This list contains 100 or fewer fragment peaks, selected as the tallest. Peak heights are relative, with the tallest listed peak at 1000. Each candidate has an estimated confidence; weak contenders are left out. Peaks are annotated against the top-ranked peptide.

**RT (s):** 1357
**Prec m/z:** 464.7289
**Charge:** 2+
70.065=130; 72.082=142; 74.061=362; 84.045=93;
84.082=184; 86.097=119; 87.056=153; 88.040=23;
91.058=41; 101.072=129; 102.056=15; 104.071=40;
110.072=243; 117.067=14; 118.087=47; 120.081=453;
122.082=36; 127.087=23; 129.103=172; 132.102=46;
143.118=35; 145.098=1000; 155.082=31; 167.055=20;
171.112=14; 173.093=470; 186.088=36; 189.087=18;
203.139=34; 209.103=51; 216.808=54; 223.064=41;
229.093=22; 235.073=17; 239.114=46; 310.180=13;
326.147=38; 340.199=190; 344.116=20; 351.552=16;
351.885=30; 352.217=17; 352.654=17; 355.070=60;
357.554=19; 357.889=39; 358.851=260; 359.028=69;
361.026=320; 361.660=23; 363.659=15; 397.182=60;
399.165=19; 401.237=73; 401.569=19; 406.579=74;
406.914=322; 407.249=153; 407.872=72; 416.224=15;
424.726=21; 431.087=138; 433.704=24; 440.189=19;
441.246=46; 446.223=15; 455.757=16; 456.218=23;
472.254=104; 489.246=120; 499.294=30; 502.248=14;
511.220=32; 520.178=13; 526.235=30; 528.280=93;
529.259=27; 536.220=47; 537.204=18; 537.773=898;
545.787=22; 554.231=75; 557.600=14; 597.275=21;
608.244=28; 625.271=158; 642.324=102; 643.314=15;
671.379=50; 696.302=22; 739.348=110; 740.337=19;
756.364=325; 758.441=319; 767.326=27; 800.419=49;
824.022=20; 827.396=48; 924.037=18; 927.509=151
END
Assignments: 132.102 -> y1, 203.139 -> y2, 340.199 -> y3, 441.246 -> y4, 528.280 -> y5, 642.324 -> y6, 756.364 -> y7, 827.396 -> y8, 173.093 -> b2, 363.659 -> b7(2+), 739.348 -> y7-NH3, 155.082 -> b2-H2O, 74.061 -> a1, 145.098 -> a2, 456.218 -> prec-NH3(2+), 326.147 -> int. STH, 397.182 -> int. STHA, 440.189 -> int. NSTH, 86.097 -> Imm-L/I, 87.056 -> Imm-N, 110.072 -> Imm-H
Putative peptide: TANNSTHAL
Estimated probability: 0.99
Alternative assignments: none in contention
Monoisotopic mass: 927.4410 Da; Explained intensity: 37%; Cleavages seen: 8 of 8; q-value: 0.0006; Protein match: BRISC complex subunit Abraxas 2 (ABRAXAS2, Q15018)

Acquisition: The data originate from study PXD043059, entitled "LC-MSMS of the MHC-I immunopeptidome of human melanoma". Sample species: Homo sapiens. Sample details: extract: MHC class I immunoprecipitated peptides. No protease was used to prepare these peptides. Spectra from orbitrap.